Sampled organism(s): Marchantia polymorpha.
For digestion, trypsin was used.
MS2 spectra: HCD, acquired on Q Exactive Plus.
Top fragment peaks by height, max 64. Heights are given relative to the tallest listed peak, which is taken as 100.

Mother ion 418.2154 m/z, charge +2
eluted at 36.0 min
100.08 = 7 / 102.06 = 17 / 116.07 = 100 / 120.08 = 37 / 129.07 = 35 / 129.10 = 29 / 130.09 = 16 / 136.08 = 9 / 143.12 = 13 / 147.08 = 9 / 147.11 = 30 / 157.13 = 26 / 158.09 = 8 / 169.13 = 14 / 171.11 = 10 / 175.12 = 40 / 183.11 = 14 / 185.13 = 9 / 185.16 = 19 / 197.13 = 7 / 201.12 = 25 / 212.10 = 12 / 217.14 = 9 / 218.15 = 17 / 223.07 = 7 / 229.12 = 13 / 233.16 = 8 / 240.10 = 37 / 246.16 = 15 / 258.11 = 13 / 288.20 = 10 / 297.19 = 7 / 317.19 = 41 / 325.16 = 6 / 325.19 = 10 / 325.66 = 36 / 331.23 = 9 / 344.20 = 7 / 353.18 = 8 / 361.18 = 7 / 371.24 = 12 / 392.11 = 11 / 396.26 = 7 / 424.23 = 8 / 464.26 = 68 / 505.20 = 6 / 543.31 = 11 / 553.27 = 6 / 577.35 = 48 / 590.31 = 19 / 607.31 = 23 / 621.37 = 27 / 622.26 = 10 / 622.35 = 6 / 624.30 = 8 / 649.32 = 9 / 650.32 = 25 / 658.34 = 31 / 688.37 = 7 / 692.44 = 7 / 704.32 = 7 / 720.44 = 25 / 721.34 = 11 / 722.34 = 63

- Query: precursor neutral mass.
  834.416 Da, calculated as (m/z − 1.00728) × 2.

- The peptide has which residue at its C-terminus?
  Lysine, K.

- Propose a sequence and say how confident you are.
  LDEM[+15.9949]LAK (0.95)

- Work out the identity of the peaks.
  y6 (722.34) | y6-CH4SO (658.34) | y1 (147.11) | y1-H2O (129.10) | a2 (201.12) | y5 (607.31) | imm(E) (102.06) | y2 (218.15) | y1-NH3 (130.09) | b2 (229.12) | y5-CH4SO (543.31) | y3 (331.23) | y6-H2O (704.32) | b4 (505.20)